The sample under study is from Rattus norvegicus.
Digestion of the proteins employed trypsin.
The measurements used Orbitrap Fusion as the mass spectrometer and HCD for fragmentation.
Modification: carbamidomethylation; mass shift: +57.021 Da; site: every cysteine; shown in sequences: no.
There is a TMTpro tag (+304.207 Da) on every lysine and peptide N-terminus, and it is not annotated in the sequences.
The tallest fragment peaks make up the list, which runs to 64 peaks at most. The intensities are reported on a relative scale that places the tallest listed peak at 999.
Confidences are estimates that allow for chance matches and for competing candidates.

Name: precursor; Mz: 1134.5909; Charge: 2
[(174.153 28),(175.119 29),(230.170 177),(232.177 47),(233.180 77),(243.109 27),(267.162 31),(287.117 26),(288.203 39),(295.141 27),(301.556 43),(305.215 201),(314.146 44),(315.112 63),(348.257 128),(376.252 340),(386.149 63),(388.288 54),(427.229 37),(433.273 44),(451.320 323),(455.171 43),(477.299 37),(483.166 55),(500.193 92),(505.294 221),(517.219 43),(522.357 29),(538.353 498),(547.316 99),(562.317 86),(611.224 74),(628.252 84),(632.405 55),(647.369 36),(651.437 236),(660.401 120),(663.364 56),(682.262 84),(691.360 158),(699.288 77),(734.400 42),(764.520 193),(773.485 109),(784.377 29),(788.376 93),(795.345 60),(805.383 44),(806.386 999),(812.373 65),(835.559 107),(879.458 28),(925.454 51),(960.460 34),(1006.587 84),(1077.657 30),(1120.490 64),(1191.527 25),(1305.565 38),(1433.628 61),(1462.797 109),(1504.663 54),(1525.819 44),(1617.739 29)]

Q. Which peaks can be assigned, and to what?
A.
451.320,y1 +K
538.353,y2 +S
651.437,y3 +I
764.520,y4 +L
835.559,y5 +A
1077.657,y7 +NQ
1462.797,y11
376.252,b1 +A
505.294,b2 +E
562.317,b3 +G
691.360,b4 +E
806.386,b5 +D
960.460,b7 +PG
1120.490,b8 +C
1191.527,b9 +A
1305.565,b10 +N
1433.628,b11 +Q
1504.663,b12 +A
1617.739,b13 +L
788.376,b5-H2O
348.257,a1
477.299,a2
663.364,a4
243.109,int NQ
314.146,int ANQ
315.112,int PGC
386.149,int PGCA
427.229,int NQAL
500.193,int PGCAN
628.252,int PGCANQ
305.215,whole tag

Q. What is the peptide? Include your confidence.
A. AEGEDPGCANQALISK - confident, 99%

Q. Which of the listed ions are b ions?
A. b1, b2, b3, b4, b5, b7, b8, b9, b10, b11, b12 and b13.

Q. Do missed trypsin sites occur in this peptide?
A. No missed cleavages.